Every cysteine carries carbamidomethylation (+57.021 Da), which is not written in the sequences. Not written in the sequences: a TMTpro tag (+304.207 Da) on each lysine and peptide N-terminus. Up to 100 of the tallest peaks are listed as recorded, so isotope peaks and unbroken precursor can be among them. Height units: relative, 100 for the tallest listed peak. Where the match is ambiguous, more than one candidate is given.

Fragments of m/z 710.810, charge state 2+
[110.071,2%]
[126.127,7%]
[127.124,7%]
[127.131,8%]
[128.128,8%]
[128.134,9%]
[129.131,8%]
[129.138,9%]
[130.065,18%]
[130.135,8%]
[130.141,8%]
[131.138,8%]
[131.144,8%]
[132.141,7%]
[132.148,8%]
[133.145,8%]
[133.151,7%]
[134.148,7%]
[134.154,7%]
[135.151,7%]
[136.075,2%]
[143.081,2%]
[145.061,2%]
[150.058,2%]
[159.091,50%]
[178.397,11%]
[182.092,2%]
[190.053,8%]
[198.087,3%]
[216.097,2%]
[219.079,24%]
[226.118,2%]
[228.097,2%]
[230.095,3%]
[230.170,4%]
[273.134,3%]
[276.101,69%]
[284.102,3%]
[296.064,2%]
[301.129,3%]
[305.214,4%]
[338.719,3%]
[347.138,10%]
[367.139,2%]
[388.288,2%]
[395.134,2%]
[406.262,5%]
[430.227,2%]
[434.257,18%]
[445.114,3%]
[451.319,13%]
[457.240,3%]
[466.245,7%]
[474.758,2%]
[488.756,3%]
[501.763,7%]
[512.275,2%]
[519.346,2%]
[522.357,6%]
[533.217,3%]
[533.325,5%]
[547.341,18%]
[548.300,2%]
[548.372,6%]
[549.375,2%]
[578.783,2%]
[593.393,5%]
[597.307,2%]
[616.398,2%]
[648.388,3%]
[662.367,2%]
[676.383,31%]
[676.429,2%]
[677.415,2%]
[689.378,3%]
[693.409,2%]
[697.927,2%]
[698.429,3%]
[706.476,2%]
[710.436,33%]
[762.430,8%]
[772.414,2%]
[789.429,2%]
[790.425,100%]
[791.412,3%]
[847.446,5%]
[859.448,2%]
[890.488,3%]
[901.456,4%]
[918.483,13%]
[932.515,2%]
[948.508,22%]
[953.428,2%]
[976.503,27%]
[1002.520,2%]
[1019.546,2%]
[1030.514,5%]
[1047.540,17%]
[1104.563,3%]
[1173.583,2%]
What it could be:
* ELENWAGS[+79.9663]M (prob. 99%)
Mods: phosphorylation on S8; Formula: C52[13C]7H91N12[15N]2O22PS; Calculated monoisotopic mass: 1419.6066 Da; Explained intensity: 72%; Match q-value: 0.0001
Assignments: 126.127 reporter, 127.124 reporter, 127.131 reporter, 128.128 reporter, 128.134 reporter, 129.131 reporter, 129.138 reporter, 130.135 reporter, 130.141 reporter, 131.138 reporter, 131.144 reporter, 132.141 reporter, 132.148 reporter, 133.145 reporter, 133.151 reporter, 134.148 reporter, 134.154 reporter, 135.151 reporter, 150.058 y1, 159.091 Imm-W, 219.079 y2-H3PO4, 273.134 internal NW-CO, 276.101 y3-H3PO4, 296.064 internal AGS[+79.9663], 301.129 internal NW, 305.214 intact tag, 347.138 y4-H3PO4, 406.262 a1, 434.257 b1, 445.114 y4, 519.346 a2, 533.217 y5-H3PO4, 547.341 b2, 648.388 a3, 676.383 b3, 762.430 a4, 772.414 b4-H2O, 790.425 b4, 948.508 a5, 976.503 b5, 1019.546 a6, 1030.514 b6-NH3, 1047.540 b6, 1104.563 b7, 1173.583 b8-H3PO4

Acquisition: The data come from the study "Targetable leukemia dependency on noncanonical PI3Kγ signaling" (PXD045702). The specimen is from Homo sapiens. Sample conditions: extract: phosphopeptide enrichment (Fe-NTA). Proteolysis was carried out with trypsin. Acquisition details: instrument Orbitrap Fusion Lumos, fragmentation HCD.